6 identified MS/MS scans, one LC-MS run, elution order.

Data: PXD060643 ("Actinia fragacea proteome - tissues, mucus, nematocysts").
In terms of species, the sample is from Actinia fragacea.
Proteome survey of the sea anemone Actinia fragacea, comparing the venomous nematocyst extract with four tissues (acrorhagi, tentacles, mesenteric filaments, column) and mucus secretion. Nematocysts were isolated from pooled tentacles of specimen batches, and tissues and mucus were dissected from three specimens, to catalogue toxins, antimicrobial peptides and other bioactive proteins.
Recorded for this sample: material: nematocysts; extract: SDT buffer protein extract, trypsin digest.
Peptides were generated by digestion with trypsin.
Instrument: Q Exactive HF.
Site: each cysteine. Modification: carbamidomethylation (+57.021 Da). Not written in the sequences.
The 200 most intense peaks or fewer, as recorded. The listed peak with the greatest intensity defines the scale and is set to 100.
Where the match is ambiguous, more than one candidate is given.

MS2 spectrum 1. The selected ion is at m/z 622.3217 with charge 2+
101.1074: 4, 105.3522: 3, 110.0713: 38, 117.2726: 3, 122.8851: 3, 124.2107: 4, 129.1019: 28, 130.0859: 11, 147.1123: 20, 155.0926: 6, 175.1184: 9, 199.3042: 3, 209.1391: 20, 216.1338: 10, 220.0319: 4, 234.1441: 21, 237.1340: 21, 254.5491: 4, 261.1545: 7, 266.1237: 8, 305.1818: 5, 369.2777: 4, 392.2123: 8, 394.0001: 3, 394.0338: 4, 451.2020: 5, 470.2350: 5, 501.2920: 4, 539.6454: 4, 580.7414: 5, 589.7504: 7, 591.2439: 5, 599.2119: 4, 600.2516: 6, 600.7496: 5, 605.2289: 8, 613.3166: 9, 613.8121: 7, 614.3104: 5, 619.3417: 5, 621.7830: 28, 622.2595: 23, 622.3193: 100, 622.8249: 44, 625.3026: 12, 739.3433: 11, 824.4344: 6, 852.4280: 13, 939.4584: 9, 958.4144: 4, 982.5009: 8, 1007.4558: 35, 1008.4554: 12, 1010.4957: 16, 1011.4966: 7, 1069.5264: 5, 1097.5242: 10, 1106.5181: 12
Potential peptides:
- RAQGPDGGLSASK [0.99]
Share of listed intensity explained: 53% | Observed mass: 1242.629 Da
Peak identities:
ion	m/z
immonium K	101.1074
y1-H2O+	129.1019
y1-NH3+	130.0859
y1+	147.1123
y2-H2O+	216.1338
y2+	234.1441
y3+	305.1818
y4+	392.2123
b10++	470.2350
precursor-H2O++	613.3166
y7+	619.3417
precursor++	622.3193
precursor++ iso1	622.8249
b6+	625.3026
b8+	739.3433
a9+	824.4344
b9+	852.4280
b10+	939.4584
a11+	982.5009
b11+	1010.4957
b11+ iso1	1011.4966
y12-H2O+	1069.5264
b12+	1097.5242

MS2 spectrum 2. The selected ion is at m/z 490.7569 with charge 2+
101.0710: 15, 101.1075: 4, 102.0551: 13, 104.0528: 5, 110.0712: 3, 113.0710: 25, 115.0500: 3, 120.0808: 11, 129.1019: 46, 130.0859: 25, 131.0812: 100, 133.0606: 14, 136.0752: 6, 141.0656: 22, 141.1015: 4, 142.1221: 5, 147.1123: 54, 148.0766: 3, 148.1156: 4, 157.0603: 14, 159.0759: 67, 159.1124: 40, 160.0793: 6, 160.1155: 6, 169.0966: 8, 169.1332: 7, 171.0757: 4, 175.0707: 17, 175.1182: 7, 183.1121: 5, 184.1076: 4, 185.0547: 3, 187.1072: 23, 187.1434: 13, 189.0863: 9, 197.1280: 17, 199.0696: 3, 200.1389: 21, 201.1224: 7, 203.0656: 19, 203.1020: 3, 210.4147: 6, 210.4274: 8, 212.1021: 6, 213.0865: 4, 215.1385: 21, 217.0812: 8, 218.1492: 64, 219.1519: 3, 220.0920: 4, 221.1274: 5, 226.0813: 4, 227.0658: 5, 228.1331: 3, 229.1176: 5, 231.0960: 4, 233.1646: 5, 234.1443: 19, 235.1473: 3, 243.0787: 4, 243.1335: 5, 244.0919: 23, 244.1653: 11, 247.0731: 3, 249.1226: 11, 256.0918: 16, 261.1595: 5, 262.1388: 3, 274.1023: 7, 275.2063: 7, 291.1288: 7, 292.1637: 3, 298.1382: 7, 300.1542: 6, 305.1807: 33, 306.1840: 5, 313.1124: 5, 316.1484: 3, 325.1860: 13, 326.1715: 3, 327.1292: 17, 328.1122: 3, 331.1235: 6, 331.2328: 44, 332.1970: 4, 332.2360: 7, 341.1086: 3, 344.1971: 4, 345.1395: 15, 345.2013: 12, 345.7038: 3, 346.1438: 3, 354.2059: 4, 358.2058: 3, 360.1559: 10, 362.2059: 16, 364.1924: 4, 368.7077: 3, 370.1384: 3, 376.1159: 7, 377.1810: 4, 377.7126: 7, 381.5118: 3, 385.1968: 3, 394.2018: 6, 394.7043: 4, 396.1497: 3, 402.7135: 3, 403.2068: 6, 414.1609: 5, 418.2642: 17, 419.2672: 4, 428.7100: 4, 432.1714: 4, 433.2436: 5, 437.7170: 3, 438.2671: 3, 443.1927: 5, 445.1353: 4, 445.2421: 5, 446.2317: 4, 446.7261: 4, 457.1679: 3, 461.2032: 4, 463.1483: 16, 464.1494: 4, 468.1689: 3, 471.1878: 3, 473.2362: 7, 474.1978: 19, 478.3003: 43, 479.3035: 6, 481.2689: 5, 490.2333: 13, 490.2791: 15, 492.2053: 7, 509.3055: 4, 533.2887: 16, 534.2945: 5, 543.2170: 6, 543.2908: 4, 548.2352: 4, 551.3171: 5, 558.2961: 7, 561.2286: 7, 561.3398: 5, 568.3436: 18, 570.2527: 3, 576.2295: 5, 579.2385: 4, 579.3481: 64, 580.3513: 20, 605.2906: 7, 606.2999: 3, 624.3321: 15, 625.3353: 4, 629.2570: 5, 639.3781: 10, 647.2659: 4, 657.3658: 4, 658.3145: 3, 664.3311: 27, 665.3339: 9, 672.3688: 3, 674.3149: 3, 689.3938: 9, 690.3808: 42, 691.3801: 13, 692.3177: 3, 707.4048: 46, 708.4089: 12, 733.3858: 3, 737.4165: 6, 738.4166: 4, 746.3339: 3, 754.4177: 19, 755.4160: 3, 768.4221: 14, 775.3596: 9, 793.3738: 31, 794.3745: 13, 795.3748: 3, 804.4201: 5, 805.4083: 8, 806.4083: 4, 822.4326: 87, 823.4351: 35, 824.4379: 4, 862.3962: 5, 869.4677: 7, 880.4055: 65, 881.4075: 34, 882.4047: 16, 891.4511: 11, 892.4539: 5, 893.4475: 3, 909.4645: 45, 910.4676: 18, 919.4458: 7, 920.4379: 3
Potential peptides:
- ASDQTFLAK [0.99]
Share of listed intensity explained: 53% | Observed mass: 979.499 Da
Peak identities:
ion	m/z
immonium Q	101.0710
immonium K	101.1075
immonium F	120.0808
y1-H2O+	129.1019
y1-NH3+	130.0859
a2+	131.0812
b2-H2O+	141.0656
y1+	147.1123
y1+ iso1	148.1156
b2+	159.0759
b2+ iso1	160.0793
SD-CO internal	175.0707
SD-H2O internal	185.0547
y2-H2O+	200.1389
y2-NH3+	201.1224
SD internal	203.0656
y2+	218.1492
y2+ iso1	219.1519
TF-CO internal	221.1274
FL-CO internal	233.1646
DQ internal	244.0919
TF internal	249.1226
b3-H2O+	256.0918
FL internal	261.1595
b3+	274.1023
SDQ-H2O internal	313.1124
DQT-H2O internal	327.1292
SDQ internal	331.1235
y3+	331.2328
FLA internal	332.1970
y3+ iso1	332.2360
TFL-H2O internal	344.1971
DQT internal	345.1395
y6-H2O++	345.2013
y6-H2O++ iso1	345.7038
DQT internal iso1	346.1438
y6++	354.2059
TFL internal	362.2059
QTF internal	377.1810
y7-H2O++	402.7135
y7-NH3++	403.2068
SDQT internal	432.1714
TFLA internal	433.2436
y8-H2O++	446.2317
y8-NH3++	446.7261
y4+	478.3003
y4+ iso1	479.3035
DQTF internal	492.2053
y5-H2O+	561.3398
y5+	579.3481
y5+ iso1	580.3513
y6-H2O+	689.3938
y6-NH3+	690.3808
y6-NH3+ iso1	691.3801
y6+	707.4048
y6+ iso1	708.4089
b7-NH3+	746.3339
y7-H2O+	804.4201
y7-NH3+	805.4083
y7-NH3+ iso1	806.4083
y7+	822.4326
y7+ iso1	823.4351
y7+ iso2	824.4379
y8-H2O+	891.4511
y8-H2O+ iso1	892.4539
y8+	909.4645
y8+ iso1	910.4676
Apparently also in the isolation window: NLPVTNPAR/2 at m/z 491.28, with y1+ 175.1182, b2+ 228.1331, b3+ 325.1860, y5+ 558.2961, y6+ 657.3658, y7+ 754.4177

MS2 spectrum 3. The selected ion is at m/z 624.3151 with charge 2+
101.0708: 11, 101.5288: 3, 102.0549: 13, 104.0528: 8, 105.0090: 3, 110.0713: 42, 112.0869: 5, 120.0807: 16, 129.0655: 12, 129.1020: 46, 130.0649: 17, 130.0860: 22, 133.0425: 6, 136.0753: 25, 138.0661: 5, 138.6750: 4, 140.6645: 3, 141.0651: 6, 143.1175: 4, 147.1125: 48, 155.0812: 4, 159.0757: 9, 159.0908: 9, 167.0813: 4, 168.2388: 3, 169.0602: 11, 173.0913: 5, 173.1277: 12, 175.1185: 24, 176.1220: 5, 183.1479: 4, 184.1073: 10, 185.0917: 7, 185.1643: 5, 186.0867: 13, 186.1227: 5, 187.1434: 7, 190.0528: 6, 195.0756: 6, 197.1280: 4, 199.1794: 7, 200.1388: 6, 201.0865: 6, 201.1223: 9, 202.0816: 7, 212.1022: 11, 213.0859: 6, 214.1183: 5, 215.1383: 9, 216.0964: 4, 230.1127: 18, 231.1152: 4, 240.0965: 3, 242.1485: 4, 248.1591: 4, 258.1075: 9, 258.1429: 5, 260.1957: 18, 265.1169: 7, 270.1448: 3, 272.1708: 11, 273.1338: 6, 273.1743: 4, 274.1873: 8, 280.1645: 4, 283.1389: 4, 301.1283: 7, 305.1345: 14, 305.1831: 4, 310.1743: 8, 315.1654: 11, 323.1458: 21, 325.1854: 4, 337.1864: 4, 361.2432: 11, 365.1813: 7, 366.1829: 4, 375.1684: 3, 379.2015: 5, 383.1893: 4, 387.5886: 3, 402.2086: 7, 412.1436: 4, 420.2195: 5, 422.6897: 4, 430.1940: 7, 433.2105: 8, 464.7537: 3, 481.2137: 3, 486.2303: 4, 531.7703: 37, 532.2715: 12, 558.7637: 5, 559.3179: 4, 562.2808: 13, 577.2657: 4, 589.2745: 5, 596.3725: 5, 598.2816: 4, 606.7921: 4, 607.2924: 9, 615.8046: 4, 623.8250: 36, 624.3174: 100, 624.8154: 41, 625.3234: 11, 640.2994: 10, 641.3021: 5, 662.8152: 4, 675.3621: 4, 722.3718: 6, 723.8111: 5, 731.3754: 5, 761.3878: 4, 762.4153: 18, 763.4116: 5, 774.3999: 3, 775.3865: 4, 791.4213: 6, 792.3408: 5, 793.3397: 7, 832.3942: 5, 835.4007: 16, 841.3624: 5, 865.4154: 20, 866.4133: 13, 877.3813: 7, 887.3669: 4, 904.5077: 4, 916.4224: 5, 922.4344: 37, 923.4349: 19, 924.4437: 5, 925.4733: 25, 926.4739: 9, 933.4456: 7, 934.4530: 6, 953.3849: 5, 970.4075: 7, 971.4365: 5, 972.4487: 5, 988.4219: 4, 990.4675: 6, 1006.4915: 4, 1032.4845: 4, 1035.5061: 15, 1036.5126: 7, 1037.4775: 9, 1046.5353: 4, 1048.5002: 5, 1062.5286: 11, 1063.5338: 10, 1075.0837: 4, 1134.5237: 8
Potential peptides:
- GQHYNTWTLK [0.99]
Share of listed intensity explained: 29% | Observed mass: 1246.616 Da
Peak identities:
ion	m/z
immonium Q	101.0708
immonium H	110.0713
y1-H2O+	129.1020
y1-NH3+	130.0860
immonium Y	136.0753
y1+	147.1125
immonium W	159.0908
b2-NH3+	169.0602
b2+	186.0867
y2+	260.1957
b3-H2O+	305.1345
b3+	323.1458
y3+	361.2432
y8++	531.7703
y8++ iso1	532.2715
y6+	762.4153
y6+ iso1	763.4116
y7+	925.4733
y7+ iso1	926.4739
b8-H2O+	970.4075
b8+	988.4219
y8+	1062.5286
y8+ iso1	1063.5338

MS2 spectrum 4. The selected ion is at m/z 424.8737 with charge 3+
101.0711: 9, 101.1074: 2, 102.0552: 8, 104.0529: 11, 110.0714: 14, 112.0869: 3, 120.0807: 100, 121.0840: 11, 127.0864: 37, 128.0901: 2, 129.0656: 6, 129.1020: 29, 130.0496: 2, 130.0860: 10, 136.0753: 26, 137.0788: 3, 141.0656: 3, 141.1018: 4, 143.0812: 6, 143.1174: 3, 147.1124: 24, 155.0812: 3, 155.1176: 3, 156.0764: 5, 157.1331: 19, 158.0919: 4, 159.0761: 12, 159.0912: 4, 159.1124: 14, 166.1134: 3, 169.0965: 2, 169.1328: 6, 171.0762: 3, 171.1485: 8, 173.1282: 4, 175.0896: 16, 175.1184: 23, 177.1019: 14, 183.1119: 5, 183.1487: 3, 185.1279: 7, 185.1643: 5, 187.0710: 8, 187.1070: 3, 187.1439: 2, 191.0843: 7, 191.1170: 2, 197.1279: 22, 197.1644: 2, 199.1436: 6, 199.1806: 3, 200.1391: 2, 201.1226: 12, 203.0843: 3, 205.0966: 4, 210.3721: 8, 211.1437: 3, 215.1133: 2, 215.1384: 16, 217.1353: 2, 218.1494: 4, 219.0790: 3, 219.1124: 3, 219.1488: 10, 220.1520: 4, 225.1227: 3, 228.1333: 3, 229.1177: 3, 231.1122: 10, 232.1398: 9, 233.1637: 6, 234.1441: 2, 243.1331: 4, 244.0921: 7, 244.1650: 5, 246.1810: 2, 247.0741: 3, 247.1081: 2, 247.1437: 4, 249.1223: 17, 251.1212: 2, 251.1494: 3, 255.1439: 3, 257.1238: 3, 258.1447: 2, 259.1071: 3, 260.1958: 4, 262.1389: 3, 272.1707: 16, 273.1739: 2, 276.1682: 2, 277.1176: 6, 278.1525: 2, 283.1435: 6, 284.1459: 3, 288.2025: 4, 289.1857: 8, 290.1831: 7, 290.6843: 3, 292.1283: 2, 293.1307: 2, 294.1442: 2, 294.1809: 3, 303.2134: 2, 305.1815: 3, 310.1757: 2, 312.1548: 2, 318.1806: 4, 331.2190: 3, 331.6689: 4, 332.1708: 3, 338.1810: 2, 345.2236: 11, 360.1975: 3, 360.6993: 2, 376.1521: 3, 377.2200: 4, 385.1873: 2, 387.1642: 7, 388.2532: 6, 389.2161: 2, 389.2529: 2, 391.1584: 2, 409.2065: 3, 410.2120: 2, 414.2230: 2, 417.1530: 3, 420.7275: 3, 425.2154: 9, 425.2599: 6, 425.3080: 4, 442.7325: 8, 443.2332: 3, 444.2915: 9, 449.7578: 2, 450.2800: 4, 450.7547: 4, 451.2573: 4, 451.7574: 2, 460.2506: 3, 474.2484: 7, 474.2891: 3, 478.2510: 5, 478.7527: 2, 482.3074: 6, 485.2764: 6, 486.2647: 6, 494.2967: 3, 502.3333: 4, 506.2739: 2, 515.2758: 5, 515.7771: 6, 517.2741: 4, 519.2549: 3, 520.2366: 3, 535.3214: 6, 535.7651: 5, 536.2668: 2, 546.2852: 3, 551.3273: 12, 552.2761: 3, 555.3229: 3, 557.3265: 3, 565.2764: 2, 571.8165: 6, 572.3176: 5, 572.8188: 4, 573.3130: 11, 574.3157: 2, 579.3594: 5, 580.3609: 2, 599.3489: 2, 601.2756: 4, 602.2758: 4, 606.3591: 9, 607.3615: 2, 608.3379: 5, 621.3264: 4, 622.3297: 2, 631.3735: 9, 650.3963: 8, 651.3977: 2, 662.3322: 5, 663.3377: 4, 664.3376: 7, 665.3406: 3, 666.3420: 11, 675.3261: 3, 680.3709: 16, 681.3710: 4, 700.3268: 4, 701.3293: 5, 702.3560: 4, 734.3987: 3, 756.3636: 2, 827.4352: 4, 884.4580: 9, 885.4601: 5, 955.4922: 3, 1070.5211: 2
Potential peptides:
- AMDAGFETFRK [0.99]
Share of listed intensity explained: 26% | Observed mass: 1271.599 Da
Peak identities:
ion	m/z
immonium K	101.1074
immonium E	102.0552
immonium M	104.0529
immonium R-NH3	112.0869
immonium F	120.0807
immonium F iso1	121.0840
y1-H2O+	129.1020
y1-NH3+	130.0860
y1+	147.1124
a2+	175.0896
b2+	203.0843
DAG internal	244.0921
y4++	276.1682
y2+	303.2134
DAGF internal	391.1584
y6++	414.2230
y7++	442.7325
y7++ iso1	443.2332
y3+	450.2800
y8++	478.2510
y8++ iso1	478.7527
y9++	535.7651
y9++ iso1	536.2668
y4+	551.3273
y5+	680.3709
y5+ iso1	681.3710
y6+	827.4352
y7+	884.4580
y7+ iso1	885.4601
y8+	955.4922
y9+	1070.5211

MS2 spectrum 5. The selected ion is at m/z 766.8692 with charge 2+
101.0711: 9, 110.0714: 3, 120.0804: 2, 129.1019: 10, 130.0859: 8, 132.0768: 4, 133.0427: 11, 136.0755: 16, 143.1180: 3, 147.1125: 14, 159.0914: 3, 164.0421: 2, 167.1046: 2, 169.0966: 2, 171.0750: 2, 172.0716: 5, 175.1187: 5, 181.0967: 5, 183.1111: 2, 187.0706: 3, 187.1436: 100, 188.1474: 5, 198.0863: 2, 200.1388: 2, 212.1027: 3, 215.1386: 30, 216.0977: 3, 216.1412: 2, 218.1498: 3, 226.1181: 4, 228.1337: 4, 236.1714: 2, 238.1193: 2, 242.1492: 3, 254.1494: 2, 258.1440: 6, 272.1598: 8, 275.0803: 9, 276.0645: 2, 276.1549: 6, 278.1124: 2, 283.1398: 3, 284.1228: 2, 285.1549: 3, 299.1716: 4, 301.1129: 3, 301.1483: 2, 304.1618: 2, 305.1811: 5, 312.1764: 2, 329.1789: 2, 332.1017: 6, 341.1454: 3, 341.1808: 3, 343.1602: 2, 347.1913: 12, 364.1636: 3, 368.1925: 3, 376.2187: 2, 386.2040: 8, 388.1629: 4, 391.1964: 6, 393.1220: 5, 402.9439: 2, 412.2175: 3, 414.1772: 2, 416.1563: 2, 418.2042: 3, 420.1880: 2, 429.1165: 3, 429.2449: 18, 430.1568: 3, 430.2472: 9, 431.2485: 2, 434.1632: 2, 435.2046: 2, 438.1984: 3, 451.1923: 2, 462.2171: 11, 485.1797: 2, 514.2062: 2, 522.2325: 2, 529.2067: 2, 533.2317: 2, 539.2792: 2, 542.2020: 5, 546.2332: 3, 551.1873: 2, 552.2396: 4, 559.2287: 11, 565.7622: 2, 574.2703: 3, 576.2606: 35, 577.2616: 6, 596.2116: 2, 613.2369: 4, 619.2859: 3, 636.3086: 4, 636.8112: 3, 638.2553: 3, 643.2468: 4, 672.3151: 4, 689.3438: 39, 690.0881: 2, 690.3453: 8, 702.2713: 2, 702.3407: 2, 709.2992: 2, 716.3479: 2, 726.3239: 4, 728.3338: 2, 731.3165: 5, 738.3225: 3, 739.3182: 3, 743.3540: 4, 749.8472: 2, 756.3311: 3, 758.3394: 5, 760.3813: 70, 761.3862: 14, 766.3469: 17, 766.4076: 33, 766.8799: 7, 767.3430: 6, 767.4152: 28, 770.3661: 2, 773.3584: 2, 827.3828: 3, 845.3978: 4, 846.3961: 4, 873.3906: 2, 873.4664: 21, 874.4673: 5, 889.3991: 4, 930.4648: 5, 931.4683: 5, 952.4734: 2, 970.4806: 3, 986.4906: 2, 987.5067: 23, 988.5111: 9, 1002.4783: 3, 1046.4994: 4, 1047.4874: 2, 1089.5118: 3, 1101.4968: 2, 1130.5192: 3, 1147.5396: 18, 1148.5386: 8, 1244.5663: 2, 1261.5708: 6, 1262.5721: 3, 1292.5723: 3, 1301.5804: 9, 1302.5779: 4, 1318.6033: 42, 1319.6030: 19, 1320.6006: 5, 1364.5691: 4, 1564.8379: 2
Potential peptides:
- TLGNCNLALNDAEK [0.99]
Share of listed intensity explained: 63% | Observed mass: 1531.724 Da
Peak identities:
ion	m/z
y1-H2O+	129.1019
y1-NH3+	130.0859
immonium C(cam)	133.0427
y1+	147.1125
GN internal	172.0716
DA internal	187.0706
a2+	187.1436
a2+ iso1	188.1474
NL-CO internal	200.1388
b2+	215.1386
b2+ iso1	216.1412
NL internal	228.1337
b3-H2O+	254.1494
y2-H2O+	258.1440
b3+	272.1598
NC internal	275.0803
y2+	276.1549
LGN internal	285.1549
NLA internal	299.1716
NDA internal	301.1129
y3-H2O+	329.1789
GNC internal	332.1017
LND internal	343.1602
y3+	347.1913
b4-H2O+	368.1925
b4+	386.2040
CNL internal	388.1629
NDAE internal	430.1568
y4+	462.2171
b5-NH3+	529.2067
b5+	546.2332
y5-NH3+	559.2287
y10-NH3++	565.7622
y10++	574.2703
y5+	576.2606
y5+ iso1	577.2616
b6-NH3+	643.2468
y6-NH3+	672.3151
y6+	689.3438
y6+ iso1	690.3453
y13++	716.3479
y7-NH3+	743.3540
b7-NH3+	756.3311
y7+	760.3813
y7+ iso1	761.3862
b7+	773.3584
y8+	873.4664
y8+ iso1	874.4673
y9-NH3+	970.4806
y9+	987.5067
y9+ iso1	988.5111
y10-NH3+	1130.5192
y10+	1147.5396
y10+ iso1	1148.5386
y11+	1261.5708
y11+ iso1	1262.5721
y12-NH3+	1301.5804
y12-NH3+ iso1	1302.5779
y12+	1318.6033
y12+ iso1	1319.6030
y12+ iso2	1320.6006

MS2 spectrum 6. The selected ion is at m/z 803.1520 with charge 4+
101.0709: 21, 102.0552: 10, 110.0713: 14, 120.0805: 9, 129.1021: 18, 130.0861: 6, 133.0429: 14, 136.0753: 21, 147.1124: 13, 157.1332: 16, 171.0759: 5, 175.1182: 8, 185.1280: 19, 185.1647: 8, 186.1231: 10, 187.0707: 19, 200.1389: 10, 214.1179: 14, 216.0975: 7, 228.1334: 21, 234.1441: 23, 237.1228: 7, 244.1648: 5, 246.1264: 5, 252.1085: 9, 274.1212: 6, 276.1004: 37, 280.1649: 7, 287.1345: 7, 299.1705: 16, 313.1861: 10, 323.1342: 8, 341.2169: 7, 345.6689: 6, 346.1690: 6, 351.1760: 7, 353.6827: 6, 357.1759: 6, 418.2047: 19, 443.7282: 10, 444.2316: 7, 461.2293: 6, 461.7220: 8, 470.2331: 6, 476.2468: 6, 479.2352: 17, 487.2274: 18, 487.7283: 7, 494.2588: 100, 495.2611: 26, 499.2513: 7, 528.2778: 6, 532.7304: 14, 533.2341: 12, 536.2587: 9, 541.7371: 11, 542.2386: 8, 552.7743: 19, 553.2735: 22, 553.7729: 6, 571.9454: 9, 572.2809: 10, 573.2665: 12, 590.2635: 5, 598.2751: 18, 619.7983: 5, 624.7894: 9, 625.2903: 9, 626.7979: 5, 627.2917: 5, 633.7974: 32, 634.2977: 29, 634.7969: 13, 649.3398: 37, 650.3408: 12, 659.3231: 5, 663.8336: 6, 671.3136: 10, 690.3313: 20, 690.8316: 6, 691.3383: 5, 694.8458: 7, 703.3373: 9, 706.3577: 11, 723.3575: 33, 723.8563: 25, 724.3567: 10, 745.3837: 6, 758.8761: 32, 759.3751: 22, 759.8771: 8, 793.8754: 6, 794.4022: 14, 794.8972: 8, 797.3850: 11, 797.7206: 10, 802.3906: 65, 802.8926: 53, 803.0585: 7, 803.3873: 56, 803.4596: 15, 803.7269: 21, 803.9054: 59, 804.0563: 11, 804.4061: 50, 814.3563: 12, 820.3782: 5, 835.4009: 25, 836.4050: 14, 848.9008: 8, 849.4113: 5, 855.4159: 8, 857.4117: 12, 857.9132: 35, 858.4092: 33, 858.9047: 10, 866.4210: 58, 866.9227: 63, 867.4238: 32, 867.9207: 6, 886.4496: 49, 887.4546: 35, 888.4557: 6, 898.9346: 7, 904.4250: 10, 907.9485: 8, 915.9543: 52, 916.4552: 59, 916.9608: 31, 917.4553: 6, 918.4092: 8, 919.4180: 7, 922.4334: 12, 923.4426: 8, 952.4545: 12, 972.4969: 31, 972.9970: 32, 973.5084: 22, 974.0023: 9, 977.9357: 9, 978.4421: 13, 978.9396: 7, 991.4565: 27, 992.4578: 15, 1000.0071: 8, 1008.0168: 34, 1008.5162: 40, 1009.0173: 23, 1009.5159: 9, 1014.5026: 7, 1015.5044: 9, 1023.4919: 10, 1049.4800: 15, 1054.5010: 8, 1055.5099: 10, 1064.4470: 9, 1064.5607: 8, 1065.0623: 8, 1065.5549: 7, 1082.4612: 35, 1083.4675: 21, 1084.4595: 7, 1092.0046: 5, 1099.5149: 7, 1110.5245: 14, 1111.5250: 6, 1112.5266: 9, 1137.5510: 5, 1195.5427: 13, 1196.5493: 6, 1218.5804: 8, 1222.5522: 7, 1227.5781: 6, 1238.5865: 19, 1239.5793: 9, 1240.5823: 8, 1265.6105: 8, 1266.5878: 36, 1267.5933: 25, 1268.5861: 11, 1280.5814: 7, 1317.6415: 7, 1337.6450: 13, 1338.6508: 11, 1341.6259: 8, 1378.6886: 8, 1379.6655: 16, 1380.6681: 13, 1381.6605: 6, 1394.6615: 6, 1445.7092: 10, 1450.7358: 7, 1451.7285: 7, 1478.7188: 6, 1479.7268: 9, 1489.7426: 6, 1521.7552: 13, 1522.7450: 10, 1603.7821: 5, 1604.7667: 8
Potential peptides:
- HNVQGLGESCIALVQSAGAVQNRPNDPYSK [0.99]
Share of listed intensity explained: 60% | Observed mass: 3208.579 Da
Peak identities:
ion	m/z
immonium Q	101.0709
immonium E	102.0552
immonium H	110.0713
y1-H2O+	129.1021
y1-NH3+	130.0861
immonium C(cam)	133.0429
immonium Y	136.0753
y1+	147.1124
NV-CO internal	186.1231
GE internal	187.0707
VQ-CO internal	200.1389
NV internal	214.1179
QS internal	216.0975
VQ internal	228.1334
y2+	234.1441
CI-CO internal	246.1264
b2+	252.1085
CI internal	274.1212
QSA internal	287.1345
LVQ internal	341.2169
b3+	351.1760
b7++	353.6827
GLGE internal	357.1759
b8++	418.2047
b4-H2O+	461.2293
b9++	461.7220
y4-H2O+	476.2468
b4+	479.2352
y4+	494.2588
y4+ iso1	495.2611
b10-H2O++	532.7304
b10-H2O++ iso1	533.2341
b5+	536.2587
b10++	541.7371
b10++ iso1	542.2386
b11++	598.2751
b12-H2O++	624.7894
b12-H2O++ iso1	625.2903
b12++	633.7974
b12++ iso1	634.2977
b12++ iso2	634.7969
b6+	649.3398
b6+ iso1	650.3408
y11++	659.3231
b13++	690.3313
b13++ iso1	690.8316
b13++ iso2	691.3383
y12++	694.8458
b7+	706.3577
y13++	723.3575
y13++ iso1	723.8563
y13++ iso2	724.3567
y14++	758.8761
y14++ iso1	759.3751
y14++ iso2	759.8771
y15-NH3++	793.8754
y7+	820.3782
b8+	835.4009
b8+ iso1	836.4050
y16-H2O++	857.4117
y16-NH3++	857.9132
y16-NH3++ iso1	858.4092
y16-NH3++ iso2	858.9047
y16++	866.4210
y16++ iso1	866.9227
y16++ iso2	867.4238
y16++ iso3	867.9207
b9-H2O+	904.4250
y17++	915.9543
y17++ iso1	916.4552
y17++ iso2	916.9608
y17++ iso3	917.4553
b9+	922.4334
b9+ iso1	923.4426
y18++	972.4969
y18++ iso1	972.9970
y19++	1008.0168
y19++ iso1	1008.5162
y19++ iso2	1009.0173
y19++ iso3	1009.5159
b10-H2O+	1064.4470
y20++	1064.5607
y20++ iso1	1065.0623
y20++ iso2	1065.5549
b10+	1082.4612
b10+ iso1	1083.4675
b11+	1195.5427
b11+ iso1	1196.5493
y10+	1218.5804
a12+	1238.5865
a12+ iso1	1239.5793
a12+ iso2	1240.5823
b12+	1266.5878
b12+ iso1	1267.5933
b12+ iso2	1268.5861
y11+	1317.6415
y25++	1337.6450
b13+	1379.6655
b13+ iso1	1380.6681
b13+ iso2	1381.6605
y13+	1445.7092
a14+	1450.7358
a14+ iso1	1451.7285
b14+	1478.7188
y28++	1479.7268
y15+	1603.7821
Apparently also in the isolation window: ALNMYSHTPTYIQPVHFGSSR/3 at m/z 802.72, with y1+ 175.1182, b2+ 185.1280, b3+ 299.1705, y5+ 553.2735, y8+ 886.4496, b8+ 918.4092, y9+ 1014.5026